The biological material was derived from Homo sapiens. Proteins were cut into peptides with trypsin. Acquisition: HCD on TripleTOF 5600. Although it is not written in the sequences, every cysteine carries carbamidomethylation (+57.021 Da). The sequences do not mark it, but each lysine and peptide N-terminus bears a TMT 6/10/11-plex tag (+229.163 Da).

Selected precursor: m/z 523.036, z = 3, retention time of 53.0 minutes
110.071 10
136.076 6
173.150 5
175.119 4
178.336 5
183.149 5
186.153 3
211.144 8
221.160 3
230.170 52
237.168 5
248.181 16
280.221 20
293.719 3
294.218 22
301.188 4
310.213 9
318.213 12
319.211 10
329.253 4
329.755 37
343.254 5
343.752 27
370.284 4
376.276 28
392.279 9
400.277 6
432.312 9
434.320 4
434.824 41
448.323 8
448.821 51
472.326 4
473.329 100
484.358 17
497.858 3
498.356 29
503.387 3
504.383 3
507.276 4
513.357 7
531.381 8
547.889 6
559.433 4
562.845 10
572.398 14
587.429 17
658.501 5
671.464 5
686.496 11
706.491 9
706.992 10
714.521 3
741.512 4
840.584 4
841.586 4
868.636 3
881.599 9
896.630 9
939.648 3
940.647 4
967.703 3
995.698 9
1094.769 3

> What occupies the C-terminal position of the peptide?
Lysine, i.e. K.

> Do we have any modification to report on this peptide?
No reportable modification.

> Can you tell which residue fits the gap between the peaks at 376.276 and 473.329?
The match is proline (P): gap 97.053, residue mass 97.053.

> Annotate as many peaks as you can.
376.28 -> y1 +K, 473.33 -> y2 +P, 237.17 -> y2++, 572.40 -> y3 +V, 671.46 -> y4 +V, 881.60 -> y6 +PL, 587.43 -> b1 +K, 294.22 -> b1++, 686.50 -> b2 +V, 343.75 -> b2++, 392.28 -> b3++ +P, 896.63 -> b4 +L, 448.82 -> b4++, 995.70 -> b5 +V, 498.36 -> b5++, 1094.77 -> b6 +V, 547.89 -> b6++, 559.43 -> a1, 658.50 -> a2, 868.64 -> a4, 967.70 -> a5, 183.15 -> internal PL-CO, 211.14 -> internal PL, 310.21 -> internal VPL, 230.17 -> intact tag

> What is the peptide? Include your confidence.
KVPLVVPK, 99%

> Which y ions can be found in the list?
y1, y2, y3, y4 and y6.

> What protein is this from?
Titin (TTN, Q8WZ42), residues 11660 to 11667.

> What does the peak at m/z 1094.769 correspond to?
m/z: 1094.769 | Ion: b6 | Description: the first 6 residues (KVPLVV), charge 1+